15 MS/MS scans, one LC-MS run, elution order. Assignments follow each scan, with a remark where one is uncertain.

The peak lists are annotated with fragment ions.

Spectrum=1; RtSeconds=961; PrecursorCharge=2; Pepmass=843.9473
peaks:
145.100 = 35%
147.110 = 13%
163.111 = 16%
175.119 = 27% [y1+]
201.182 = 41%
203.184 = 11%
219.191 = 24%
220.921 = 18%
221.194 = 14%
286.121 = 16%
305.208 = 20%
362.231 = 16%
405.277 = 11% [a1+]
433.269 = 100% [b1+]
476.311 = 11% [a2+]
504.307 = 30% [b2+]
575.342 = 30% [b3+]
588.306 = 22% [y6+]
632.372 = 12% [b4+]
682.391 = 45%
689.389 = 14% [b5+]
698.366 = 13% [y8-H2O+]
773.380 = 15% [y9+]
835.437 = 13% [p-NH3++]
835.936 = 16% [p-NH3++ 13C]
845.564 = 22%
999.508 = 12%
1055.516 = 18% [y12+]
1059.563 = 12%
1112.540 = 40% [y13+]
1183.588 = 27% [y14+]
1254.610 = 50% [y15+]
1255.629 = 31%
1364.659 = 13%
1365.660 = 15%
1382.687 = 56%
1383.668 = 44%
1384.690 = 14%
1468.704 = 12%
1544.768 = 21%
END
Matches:
1. [iTRAQ8plex]-QAAGGPQGGAPASSAR	very likely

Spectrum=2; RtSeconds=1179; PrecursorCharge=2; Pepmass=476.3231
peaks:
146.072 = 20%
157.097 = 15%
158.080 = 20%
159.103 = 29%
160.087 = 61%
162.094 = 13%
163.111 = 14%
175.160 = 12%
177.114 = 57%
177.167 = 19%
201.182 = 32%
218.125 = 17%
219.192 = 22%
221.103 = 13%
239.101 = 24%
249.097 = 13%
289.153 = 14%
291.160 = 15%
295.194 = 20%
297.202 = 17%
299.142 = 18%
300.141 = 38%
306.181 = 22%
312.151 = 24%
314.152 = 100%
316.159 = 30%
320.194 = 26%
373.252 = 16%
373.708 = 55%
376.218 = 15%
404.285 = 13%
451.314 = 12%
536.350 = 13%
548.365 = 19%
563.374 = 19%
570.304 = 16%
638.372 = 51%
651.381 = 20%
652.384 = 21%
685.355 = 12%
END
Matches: unknown

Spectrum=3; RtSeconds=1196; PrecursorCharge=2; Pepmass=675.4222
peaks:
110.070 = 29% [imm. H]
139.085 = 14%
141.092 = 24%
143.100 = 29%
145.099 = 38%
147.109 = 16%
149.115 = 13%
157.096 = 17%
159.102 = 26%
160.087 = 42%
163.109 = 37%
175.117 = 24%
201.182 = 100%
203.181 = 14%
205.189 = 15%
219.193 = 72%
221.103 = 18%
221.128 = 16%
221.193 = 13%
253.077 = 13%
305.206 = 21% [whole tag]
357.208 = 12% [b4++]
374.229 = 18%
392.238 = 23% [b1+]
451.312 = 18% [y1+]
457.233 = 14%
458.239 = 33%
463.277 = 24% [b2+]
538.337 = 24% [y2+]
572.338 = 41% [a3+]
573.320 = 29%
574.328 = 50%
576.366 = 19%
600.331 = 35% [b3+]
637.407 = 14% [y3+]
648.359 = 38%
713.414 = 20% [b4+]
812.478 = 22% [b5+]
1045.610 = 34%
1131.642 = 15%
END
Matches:
1. [iTRAQ8plex]-SAHLVSK[iTRAQ8plex]	likely

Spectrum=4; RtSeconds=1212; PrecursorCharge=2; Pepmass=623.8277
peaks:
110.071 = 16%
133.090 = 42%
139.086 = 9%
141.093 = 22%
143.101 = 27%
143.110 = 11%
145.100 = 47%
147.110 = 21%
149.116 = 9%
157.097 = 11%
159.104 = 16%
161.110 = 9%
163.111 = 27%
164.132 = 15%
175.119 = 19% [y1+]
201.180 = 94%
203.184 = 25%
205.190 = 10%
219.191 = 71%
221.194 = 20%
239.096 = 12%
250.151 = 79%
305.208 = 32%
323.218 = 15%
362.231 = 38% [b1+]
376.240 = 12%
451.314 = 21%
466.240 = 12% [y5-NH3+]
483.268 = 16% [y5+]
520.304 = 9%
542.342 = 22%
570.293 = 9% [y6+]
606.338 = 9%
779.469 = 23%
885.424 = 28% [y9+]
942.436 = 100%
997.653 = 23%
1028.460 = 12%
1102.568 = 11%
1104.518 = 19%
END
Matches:
1. [iTRAQ8plex]-GPSMSPGPGR	very likely

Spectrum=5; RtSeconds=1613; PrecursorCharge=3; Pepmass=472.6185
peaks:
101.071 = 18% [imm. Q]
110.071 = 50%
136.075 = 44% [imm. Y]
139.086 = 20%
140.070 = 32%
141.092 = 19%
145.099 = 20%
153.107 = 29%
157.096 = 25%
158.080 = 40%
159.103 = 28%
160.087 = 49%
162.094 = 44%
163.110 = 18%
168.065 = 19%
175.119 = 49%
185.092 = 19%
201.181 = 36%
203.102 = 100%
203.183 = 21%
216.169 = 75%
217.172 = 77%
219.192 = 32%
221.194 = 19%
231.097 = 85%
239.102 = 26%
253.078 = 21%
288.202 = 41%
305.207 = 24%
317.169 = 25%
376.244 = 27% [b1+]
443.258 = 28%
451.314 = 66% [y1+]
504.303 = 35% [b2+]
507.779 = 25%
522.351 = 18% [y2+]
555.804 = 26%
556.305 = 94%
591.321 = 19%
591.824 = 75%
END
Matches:
1. [iTRAQ8plex]-AQLNYAK[iTRAQ8plex]	toss-up

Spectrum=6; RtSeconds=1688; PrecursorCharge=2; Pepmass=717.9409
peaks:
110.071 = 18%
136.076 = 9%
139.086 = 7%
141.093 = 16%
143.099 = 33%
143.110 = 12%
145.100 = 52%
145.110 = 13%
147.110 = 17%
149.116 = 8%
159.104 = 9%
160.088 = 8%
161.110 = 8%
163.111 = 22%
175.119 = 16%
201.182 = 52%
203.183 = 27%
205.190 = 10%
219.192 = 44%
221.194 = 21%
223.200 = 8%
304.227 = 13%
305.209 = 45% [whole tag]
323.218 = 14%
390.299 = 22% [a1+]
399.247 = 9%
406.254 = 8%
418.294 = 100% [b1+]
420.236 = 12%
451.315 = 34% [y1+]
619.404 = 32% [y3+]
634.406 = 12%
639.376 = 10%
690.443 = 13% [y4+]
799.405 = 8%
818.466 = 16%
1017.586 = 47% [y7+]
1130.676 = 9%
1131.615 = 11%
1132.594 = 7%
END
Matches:
1. [iTRAQ8plex]-IPTEAPAK[iTRAQ8plex]	likely

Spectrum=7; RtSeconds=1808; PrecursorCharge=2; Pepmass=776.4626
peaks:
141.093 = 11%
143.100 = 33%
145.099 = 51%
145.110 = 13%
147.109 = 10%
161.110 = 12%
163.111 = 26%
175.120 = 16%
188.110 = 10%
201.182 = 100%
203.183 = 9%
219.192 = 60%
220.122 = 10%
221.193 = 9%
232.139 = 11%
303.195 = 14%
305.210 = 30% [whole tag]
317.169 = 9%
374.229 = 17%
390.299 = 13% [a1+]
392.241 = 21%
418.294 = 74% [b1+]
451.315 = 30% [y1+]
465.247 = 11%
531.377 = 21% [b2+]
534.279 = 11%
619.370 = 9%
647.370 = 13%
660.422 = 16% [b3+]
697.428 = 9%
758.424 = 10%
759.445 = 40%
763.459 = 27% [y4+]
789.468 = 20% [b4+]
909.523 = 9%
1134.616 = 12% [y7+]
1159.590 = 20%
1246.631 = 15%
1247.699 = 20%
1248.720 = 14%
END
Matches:
1. [iTRAQ8plex]-IIEEPNTK[iTRAQ8plex]	toss-up

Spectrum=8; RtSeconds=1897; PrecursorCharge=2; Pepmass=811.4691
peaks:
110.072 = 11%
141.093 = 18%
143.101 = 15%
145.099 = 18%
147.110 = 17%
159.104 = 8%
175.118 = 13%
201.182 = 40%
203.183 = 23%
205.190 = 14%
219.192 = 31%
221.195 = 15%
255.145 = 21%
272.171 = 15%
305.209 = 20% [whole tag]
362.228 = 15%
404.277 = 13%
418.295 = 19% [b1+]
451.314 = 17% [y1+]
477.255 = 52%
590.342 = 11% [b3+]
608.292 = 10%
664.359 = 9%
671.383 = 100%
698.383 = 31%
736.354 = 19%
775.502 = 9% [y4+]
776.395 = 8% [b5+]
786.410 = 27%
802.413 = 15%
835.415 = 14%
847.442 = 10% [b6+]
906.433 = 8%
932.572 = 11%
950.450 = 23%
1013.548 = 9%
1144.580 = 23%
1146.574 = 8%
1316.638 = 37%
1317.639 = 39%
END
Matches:
1. [iTRAQ8plex]-LGDGEAPNIK[iTRAQ8plex]	likely

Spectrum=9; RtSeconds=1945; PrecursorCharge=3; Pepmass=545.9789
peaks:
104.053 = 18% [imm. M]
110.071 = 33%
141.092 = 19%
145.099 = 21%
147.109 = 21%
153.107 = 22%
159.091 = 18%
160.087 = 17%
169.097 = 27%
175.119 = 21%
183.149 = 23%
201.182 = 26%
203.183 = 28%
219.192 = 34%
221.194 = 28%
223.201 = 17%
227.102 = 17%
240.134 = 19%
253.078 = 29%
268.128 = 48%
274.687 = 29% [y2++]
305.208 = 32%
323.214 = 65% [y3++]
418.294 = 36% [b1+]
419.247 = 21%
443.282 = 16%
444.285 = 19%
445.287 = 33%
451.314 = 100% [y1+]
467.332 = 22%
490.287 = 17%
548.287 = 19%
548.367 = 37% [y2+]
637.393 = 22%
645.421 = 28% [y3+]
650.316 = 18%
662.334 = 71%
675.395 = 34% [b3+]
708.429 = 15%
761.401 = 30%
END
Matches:
1. [iTRAQ8plex]-LQEMGQPPK[iTRAQ8plex]	toss-up

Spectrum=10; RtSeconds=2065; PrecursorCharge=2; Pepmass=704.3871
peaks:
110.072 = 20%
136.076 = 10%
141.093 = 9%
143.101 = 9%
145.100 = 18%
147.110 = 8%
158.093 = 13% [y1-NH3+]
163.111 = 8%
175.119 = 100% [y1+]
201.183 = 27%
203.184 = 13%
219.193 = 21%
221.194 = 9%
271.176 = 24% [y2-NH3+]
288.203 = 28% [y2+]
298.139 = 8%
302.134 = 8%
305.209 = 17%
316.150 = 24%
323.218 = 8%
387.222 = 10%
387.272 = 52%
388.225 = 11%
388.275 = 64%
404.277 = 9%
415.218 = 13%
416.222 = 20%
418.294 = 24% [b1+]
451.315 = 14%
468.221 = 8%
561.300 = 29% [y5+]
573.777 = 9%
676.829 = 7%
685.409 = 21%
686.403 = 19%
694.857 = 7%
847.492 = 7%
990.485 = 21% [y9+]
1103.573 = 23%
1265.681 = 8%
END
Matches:
1. [iTRAQ8plex]-ISNLDGSEIR	likely

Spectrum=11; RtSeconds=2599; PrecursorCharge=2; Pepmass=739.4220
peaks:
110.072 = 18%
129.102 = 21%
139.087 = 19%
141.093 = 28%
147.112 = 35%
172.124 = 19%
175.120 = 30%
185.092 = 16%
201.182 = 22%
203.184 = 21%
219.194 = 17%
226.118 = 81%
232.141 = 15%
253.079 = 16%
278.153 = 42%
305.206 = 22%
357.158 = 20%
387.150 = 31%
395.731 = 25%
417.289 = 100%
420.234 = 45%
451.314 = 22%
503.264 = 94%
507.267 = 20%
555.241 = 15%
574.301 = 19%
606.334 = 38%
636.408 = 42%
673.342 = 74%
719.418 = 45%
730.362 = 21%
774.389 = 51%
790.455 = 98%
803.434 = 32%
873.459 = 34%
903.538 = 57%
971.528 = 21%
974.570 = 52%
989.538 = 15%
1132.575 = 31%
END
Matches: unknown

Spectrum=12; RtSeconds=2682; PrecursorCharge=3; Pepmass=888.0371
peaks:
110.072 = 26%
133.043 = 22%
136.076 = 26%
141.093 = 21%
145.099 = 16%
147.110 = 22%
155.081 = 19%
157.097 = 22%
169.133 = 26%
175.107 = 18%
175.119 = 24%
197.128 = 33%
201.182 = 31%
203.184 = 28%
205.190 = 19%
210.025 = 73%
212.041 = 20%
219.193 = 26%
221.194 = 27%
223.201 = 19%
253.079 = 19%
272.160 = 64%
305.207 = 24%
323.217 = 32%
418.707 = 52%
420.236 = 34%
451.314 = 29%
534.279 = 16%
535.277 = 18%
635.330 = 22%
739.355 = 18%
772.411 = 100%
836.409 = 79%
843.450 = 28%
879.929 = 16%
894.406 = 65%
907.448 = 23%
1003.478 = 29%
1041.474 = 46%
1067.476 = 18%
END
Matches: unknown

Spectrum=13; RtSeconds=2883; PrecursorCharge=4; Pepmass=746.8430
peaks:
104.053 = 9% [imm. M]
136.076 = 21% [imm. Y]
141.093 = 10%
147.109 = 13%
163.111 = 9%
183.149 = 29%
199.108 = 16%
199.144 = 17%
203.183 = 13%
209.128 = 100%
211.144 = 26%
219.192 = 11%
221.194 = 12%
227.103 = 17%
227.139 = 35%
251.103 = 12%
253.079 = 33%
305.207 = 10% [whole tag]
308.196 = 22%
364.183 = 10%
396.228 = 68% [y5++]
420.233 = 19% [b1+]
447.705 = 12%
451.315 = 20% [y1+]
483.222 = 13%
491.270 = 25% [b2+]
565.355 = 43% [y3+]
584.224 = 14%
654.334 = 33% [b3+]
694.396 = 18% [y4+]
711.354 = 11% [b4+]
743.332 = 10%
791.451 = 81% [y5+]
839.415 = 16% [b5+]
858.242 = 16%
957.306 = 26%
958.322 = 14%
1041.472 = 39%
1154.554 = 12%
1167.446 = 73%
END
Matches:
1. [iTRAQ8plex]-DAYGQNDIDDSM[Oxidation]IC[Carbamidomethyl]AGM[Oxidation]PEGGK[iTRAQ8plex]	very likely

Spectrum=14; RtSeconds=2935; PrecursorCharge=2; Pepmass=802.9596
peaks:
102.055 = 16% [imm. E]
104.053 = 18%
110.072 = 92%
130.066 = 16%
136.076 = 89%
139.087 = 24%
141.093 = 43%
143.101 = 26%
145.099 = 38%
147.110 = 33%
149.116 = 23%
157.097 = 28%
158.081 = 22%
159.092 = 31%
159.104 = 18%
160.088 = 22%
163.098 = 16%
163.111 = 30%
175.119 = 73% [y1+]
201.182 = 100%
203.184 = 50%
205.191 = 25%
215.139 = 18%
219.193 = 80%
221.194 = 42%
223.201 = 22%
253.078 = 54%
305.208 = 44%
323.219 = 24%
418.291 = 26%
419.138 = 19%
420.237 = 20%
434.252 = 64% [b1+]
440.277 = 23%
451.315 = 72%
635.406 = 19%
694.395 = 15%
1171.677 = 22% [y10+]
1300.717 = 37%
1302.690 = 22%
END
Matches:
1. [iTRAQ8plex]-ELENLSLEVVR	long shot

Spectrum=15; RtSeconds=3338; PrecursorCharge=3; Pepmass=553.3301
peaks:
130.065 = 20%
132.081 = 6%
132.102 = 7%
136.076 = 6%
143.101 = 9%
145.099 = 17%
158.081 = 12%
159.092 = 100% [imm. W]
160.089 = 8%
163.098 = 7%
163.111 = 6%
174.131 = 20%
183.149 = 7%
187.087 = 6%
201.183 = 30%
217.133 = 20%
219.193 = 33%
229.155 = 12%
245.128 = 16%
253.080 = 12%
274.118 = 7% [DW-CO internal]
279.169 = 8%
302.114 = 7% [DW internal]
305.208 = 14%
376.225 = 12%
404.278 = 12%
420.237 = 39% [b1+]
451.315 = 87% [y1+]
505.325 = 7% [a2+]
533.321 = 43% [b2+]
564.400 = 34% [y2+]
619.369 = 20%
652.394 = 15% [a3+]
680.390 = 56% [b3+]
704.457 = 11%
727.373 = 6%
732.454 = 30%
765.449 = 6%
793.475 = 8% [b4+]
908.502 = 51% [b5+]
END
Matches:
1. [iTRAQ8plex]-DLFIDWLK[iTRAQ8plex]	very likely

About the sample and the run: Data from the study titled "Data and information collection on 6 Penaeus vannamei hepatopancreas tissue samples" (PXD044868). Sample: Penaeus vannamei. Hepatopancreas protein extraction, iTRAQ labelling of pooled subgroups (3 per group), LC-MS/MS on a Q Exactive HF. Experimental condition: material: hepatopancreas; treatment: white spot syndrome virus infection; time: 12 h post infection. Enzyme: trypsin. Instrument for these spectra: Q Exactive HF.